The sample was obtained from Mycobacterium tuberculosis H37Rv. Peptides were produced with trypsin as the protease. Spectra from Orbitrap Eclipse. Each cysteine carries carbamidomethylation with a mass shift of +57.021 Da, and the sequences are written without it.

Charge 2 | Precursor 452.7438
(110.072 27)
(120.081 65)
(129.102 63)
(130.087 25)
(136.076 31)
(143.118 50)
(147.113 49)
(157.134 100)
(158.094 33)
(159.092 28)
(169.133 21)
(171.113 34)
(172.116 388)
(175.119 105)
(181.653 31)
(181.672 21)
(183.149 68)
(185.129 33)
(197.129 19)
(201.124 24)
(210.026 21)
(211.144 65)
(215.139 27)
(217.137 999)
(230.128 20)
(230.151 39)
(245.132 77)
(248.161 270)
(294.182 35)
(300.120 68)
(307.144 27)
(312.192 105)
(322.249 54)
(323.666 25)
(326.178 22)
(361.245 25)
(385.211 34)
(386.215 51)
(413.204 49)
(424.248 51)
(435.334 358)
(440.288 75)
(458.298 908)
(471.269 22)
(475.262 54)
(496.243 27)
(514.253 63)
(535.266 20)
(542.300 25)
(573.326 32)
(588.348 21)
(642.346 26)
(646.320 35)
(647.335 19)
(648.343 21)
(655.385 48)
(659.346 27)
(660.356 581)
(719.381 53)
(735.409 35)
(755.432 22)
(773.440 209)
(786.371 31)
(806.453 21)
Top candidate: MISDPLTK
Probability: 99%
Runners-up: nothing close
Modified residues: none | Calculated mass: 903.4736 Da | Backbone bonds with an ion: 7 of 7 | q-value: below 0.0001 | Protein: propanoyl-CoA C-acyltransferase (ltp1, O33332) | Residues: 208-215 | Protein's organism: Mycobacterium tuberculosis | Order taken from the database: none
Identified fragments: 129.102: y1-H2O | 130.087: y1-NH3 | 147.113: y1 | 183.149: int(PL-CO) | 197.129: int(LT-H2O) | 201.124: int(IS) | 211.144: int(PL) | 215.139: int(LT) | 217.137: a2 | 230.151: y2-H2O | 245.132: b2 | 248.161: y2 | 294.182: int(PLT-H2O) | 300.120: int(SDP) | 312.192: int(PLT) | 361.245: y3 | 413.204: int(ISDP) | 440.288: y4-H2O | 458.298: y4 | 573.326: y5 | 642.346: y6-H2O | 660.356: y6 | 755.432: y7-H2O | 773.440: y7